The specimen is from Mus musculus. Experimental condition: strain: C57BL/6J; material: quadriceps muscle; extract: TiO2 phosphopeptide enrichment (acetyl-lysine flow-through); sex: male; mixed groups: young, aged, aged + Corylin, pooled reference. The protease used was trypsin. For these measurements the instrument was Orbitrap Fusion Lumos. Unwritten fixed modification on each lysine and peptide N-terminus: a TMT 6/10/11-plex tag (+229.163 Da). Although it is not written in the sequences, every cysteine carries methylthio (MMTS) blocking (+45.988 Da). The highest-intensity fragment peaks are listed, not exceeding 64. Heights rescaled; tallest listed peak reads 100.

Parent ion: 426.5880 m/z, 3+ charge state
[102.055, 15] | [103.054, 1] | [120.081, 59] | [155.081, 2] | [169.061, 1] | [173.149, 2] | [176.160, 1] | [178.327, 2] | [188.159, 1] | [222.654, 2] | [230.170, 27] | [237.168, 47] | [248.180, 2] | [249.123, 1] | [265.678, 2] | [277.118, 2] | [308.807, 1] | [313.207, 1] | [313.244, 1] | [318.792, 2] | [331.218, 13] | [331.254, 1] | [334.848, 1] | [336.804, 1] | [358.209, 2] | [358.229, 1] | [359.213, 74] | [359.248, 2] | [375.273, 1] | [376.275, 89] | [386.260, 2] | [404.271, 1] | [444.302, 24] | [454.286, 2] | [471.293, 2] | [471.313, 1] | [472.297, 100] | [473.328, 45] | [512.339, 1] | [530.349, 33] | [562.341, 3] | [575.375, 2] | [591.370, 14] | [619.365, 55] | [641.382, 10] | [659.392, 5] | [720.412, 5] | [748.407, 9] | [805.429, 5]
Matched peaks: 102.055 = Imm-E, 120.081 = Imm-F, 155.081 = internal GP, 230.170 = tag ion, 237.168 = y2 2+, 249.123 = internal FE-CO, 265.678 = y3 2+, 277.118 = internal FE, 331.218 = a1, 359.213 = b1, 359.248 = y1-NH3, 376.275 = y1, 444.302 = a2, 454.286 = b2-H2O, 472.297 = b2, 473.328 = y2, 512.339 = y3-H2O, 530.349 = y3, 591.370 = a3, 619.365 = b3, 641.382 = y4-H2O, 659.392 = y4, 720.412 = a4, 748.407 = b4, 805.429 = b5
Sequences that fit:
1. EIFEGPK (95%)
Modified residues: only the fixed ones
Error: -0.9 ppm
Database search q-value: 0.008
Species: Mus musculus